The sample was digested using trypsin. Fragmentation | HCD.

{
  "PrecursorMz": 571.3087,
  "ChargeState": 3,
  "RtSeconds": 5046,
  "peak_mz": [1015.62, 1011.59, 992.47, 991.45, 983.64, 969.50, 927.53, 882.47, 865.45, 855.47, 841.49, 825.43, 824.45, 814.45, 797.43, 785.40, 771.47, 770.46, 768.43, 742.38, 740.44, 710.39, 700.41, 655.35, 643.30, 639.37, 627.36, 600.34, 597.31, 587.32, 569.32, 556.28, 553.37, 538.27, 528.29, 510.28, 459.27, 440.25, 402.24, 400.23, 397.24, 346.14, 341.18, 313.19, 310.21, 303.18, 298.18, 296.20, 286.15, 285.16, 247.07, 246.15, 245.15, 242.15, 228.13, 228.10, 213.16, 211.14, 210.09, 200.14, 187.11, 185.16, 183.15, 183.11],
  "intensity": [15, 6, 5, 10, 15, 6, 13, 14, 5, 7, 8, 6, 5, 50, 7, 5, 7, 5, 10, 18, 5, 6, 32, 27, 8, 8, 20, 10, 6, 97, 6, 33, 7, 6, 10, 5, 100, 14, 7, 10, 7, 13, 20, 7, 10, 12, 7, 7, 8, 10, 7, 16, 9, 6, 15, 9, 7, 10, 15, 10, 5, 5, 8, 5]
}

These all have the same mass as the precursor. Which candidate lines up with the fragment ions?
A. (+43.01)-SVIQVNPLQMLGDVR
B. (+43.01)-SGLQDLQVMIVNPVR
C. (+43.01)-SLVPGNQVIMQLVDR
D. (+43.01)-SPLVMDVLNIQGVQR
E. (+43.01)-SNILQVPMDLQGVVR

Selected: D, (+43.01)-SPLVMDVLNIQGVQR. Series b and y, matched ions: 0 for A, 1 for B, 1 for C, 10 for D and 0 for E.

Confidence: confident, 99%
Marked peaks: 183.15 (internal PL-CO) | 185.16 (internal LV-CO) | 200.14 (internal LN-CO) | 210.09 (b2-H2O) | 211.14 (internal PL) | 213.16 (internal LV) | 228.10 (b2) | 228.13 (internal LN) | 242.15 (internal IQ) | 247.07 (internal MD) | 286.15 (y2-NH3) | 303.18 (y2) | 310.21 (internal PLV) | 313.19 (a3) | 341.18 (b3) | 346.14 (internal VMD) | 402.24 (y3) | 440.25 (b4) | 459.27 (y4) | 556.28 (internal PLVMD) | 587.32 (y5) | 655.35 (internal PLVMDV) | 700.41 (y6) | 797.43 (y7-NH3) | 814.45 (y7) | 927.53 (y8)